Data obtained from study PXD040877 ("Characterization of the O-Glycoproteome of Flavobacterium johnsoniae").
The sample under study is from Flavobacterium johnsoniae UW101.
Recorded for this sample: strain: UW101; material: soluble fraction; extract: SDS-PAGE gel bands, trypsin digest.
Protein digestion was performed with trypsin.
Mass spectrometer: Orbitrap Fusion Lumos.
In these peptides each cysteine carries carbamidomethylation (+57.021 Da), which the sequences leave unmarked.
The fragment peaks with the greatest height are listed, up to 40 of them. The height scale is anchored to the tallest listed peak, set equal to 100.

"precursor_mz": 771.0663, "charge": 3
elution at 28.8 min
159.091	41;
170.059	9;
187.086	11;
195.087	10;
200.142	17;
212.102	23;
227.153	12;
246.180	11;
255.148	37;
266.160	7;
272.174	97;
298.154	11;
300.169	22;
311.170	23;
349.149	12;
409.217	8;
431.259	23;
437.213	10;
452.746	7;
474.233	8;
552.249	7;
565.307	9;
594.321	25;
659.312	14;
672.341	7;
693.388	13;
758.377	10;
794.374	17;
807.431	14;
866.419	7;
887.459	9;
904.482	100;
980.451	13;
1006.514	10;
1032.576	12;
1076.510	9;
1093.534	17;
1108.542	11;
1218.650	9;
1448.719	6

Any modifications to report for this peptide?
No modification to report.

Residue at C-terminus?
That is lysine (K).

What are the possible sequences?
WILEGHKNDWKPNVYGQVK (confidence 0.99)

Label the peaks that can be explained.
904.482 → y8
272.174 → a2
159.091 → immonium W
594.321 → y5
431.259 → y4
212.102 → internal PN
311.170 → internal PNV
300.169 → b2
1093.534 → b9
659.312 → internal PNVYGQ
807.431 → y7
693.388 → y6
1032.576 → y9
349.149 → internal YGQ
246.180 → y2
1006.514 → y17++
437.213 → internal LEGH
195.087 → internal GH
1076.510 → b9-NH3
1218.650 → y10
887.459 → y8-NH3
474.233 → internal PNVY
452.746 → y8++
266.160 → internal HK